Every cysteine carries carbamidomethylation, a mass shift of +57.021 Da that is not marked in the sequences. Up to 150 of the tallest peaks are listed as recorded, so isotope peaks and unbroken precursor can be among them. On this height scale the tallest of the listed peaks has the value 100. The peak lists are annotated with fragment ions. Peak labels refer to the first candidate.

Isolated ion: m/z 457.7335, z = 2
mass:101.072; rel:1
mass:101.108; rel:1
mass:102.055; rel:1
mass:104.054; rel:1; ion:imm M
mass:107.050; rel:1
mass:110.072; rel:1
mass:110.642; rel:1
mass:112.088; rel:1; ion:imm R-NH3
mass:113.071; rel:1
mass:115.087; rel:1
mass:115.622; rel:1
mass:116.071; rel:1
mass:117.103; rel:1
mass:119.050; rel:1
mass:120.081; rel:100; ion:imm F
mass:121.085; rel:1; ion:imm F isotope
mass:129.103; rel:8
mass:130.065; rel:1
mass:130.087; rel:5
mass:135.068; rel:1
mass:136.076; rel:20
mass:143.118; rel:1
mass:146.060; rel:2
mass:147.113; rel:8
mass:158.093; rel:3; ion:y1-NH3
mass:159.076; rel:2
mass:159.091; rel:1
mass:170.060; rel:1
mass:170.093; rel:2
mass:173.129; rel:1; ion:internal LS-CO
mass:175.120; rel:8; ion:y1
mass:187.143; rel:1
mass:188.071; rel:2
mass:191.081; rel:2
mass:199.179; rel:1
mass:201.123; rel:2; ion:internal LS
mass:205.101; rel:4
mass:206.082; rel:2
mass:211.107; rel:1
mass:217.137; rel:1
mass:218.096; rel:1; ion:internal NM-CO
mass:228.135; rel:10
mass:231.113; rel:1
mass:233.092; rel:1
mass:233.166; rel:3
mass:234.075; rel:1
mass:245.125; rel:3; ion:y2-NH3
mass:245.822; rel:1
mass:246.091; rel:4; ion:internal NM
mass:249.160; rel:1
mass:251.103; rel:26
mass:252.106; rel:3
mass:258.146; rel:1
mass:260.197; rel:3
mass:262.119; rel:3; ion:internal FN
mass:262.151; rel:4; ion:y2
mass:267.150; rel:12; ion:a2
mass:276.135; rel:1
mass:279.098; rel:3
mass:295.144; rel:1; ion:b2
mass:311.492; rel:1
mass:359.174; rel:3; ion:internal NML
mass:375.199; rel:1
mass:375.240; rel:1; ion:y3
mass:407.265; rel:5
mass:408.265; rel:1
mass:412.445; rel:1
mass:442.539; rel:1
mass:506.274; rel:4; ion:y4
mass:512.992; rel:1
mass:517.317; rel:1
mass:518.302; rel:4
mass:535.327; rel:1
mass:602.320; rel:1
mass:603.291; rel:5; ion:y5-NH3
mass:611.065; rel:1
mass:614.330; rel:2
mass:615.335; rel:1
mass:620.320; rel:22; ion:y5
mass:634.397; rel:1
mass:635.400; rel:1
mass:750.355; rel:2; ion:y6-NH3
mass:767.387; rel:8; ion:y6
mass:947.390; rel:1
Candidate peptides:
1. FFNMLSR, probability 0.99
Elemental formula: C42H63N11O10S
Intensity explained: 56%
Bond coverage: 6 of 6

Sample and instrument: Recorded for this sample: material: cell pellet. Digestion protease: trypsin. Mass spectrometer used: Q Exactive.